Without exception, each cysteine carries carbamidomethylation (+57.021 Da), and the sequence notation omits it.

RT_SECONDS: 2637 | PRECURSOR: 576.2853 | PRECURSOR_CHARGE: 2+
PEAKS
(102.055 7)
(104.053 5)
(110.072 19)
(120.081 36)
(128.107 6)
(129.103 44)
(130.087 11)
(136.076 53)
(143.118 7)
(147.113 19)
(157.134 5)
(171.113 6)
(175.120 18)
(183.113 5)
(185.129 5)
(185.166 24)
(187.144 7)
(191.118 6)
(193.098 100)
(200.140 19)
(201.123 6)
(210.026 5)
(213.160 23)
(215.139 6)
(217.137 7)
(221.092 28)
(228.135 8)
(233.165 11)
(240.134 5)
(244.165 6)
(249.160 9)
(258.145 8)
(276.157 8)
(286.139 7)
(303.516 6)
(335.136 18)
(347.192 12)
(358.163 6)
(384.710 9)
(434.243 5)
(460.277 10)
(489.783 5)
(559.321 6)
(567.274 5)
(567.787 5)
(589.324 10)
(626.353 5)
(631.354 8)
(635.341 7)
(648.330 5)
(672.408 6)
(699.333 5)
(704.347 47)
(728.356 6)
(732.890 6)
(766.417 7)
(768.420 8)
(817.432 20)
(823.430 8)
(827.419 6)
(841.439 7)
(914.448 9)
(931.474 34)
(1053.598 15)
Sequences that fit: {"GYNIDELAEK": "firm, 99%"}
Elemental formula: C50H78N12O19; Error: +4.7 ppm; Backbone bonds with an ion: 8 of 9; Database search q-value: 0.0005; Protein match: Citrate synthase (citZ, A0ABT6TCM1); Protein positions: 29-38; Residues the ladder does not order: G1-Y2
Peak labels: 102.055 (imm E); 129.103 (y1-18); 130.087 (y1-17); 136.076 (imm Y); 147.113 (y1); 157.134 (internal LA-28); 185.129 (internal LA); 193.098 (a2); 200.140 (internal NI-28); 221.092 (b2); 228.135 (internal NI); 258.145 (y2-18); 276.157 (y2); 335.136 (b3); 347.192 (y3); 358.163 (internal IDE); 460.277 (y4); 567.274 (prec-18(2+)); 589.324 (y5); 704.347 (y6); 817.432 (y7); 914.448 (y8-17); 931.474 (y8)

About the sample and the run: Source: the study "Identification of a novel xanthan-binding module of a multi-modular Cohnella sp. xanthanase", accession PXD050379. The sample was prepared from Cohnella sp. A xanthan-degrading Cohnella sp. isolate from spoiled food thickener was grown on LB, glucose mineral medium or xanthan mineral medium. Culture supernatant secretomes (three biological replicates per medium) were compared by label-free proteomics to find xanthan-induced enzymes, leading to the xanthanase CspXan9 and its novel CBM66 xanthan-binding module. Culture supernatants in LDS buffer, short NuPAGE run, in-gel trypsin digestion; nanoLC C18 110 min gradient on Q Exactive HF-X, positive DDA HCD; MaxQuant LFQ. The sample was digested using trypsin. The technique used to fragment the peptides was HCD.